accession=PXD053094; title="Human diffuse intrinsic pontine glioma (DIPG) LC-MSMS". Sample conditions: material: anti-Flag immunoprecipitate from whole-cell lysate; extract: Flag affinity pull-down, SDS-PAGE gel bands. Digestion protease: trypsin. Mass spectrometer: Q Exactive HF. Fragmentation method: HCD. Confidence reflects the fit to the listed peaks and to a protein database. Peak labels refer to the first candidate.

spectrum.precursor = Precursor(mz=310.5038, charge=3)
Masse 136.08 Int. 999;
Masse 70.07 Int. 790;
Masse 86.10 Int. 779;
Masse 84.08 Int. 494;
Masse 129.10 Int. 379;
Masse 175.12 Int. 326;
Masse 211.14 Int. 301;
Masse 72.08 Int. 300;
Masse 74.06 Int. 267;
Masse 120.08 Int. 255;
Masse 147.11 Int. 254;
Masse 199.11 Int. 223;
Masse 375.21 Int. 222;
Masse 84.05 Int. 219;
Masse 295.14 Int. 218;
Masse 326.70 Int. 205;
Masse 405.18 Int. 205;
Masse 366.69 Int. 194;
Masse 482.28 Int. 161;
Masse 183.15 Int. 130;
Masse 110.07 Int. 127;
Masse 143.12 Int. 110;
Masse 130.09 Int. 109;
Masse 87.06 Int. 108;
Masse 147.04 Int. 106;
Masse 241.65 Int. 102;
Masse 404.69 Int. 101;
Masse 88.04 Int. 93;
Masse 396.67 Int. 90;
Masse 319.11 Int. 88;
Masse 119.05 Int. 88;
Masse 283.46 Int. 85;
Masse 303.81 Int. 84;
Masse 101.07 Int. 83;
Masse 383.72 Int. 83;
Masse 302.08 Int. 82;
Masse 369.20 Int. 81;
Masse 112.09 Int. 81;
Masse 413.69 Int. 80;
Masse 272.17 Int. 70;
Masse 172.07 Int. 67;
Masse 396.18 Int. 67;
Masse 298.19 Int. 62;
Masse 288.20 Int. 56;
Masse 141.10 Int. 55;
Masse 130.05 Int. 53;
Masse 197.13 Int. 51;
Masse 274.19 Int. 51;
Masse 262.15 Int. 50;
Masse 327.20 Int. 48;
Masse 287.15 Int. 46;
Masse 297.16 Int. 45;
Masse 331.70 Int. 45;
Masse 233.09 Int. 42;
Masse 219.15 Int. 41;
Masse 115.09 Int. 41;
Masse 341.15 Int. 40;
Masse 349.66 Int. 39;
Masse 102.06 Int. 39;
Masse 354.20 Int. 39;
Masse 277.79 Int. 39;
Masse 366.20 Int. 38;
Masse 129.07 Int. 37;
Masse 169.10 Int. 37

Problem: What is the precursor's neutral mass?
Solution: From (m/z − 1.00728) × 3 we get 928.490 Da.

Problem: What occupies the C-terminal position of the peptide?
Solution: Residue: arginine (R).

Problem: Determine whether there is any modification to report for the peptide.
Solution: Yes, specifically carbamidomethylation on H6.

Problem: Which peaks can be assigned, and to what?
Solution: [(175.12, "y1+ +R"), (369.20, "y2+ +H(+57.02)"), (482.28, "y3+ +I"), (241.65, "y3++"), (298.19, "y4++ +L"), (326.70, "y5++ +G"), (383.72, "y6++ +N"), (375.21, "y6-NH3++"), (86.10, "immonium L/I"), (87.06, "immonium N"), (110.07, "immonium H"), (112.09, "immonium R-NH3"), (136.08, "immonium Y")]

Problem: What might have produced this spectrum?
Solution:
* YNGLIH(+57.02)R (prob. 90%)

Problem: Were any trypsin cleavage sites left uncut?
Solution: None present.